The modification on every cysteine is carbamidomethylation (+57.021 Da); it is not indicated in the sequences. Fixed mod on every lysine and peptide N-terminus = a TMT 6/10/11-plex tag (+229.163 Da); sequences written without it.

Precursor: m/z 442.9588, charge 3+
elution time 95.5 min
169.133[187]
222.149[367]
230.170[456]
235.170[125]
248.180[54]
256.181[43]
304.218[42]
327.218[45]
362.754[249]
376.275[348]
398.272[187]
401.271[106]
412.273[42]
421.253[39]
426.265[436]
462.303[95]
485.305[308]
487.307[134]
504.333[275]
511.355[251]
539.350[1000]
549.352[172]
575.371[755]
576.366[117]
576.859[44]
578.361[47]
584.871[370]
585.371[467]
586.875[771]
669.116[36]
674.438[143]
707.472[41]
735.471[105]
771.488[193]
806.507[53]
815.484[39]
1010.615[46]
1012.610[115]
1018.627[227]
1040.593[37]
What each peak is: 376.275 y1 +K | 504.333 y2 +Q | 575.371 y3 +A | 674.438 y4 +V | 771.488 y5 +P | 222.149 b2++ +GR | 327.218 b4++ +IP | 412.273 b6++ +VA | 487.307 y2-NH3 | 426.265 b2-NH3 | 539.350 b3-NH3 | 735.471 b5-NH3 | 806.507 b6-NH3 | 230.170 cleaved tag
Candidates: {"GRIPVAQK": "near certain"}
Monoisotopic mass: 1325.8549 Da; Error: -0.2 ppm; Explained intensity: 51%; Backbone bonds with an ion: 6 of 7; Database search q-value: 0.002; Source protein: Myeloid cell nuclear differentiation antigen (MNDA, P41218); Protein positions: 128-135; Protein's organism: Homo sapiens

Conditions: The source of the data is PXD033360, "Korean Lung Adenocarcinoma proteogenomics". Organism(s): Homo sapiens. Sample conditions: material: lung tissue; clinical group: never-smoker lung adenocarcinoma without EGFR or ALK alteration; extract: tryptic peptides, high-pH reversed-phase fraction, global proteome; fraction: 15. Digestion: trypsin. Acquired on Q Exactive with HCD.